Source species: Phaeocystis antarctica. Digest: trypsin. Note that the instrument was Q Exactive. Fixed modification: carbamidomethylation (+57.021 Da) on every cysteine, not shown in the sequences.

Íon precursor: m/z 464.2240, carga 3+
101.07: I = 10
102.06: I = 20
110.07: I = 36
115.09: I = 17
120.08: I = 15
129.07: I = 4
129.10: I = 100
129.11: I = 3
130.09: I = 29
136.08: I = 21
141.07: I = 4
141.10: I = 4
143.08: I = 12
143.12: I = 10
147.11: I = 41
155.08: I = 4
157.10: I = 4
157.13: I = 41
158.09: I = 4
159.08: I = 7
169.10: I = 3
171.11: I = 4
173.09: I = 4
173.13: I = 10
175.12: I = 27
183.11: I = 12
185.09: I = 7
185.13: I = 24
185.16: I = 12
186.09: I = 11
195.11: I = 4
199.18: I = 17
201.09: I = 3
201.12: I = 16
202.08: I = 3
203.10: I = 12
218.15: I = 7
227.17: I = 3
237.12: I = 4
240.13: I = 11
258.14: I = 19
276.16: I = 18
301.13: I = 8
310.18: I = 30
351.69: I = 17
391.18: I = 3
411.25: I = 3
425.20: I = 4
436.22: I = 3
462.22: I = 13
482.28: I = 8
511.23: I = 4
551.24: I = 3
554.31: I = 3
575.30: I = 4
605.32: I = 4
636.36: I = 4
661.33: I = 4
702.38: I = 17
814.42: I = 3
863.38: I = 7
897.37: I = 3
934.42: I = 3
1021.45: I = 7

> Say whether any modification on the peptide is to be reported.
No modification to report.

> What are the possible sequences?
  LAANSASDHVDYK - 99%

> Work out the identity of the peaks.
147.11 y1
310.18 y2
425.20 y3
661.33 y5
863.38 y7
934.42 y8
1021.45 y9
511.23 y9++
185.13 b2
129.10 y1-H2O
130.09 y1-NH3
157.13 a2
110.07 Imm-H
136.08 Imm-Y

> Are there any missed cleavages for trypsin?
No missed cleavages.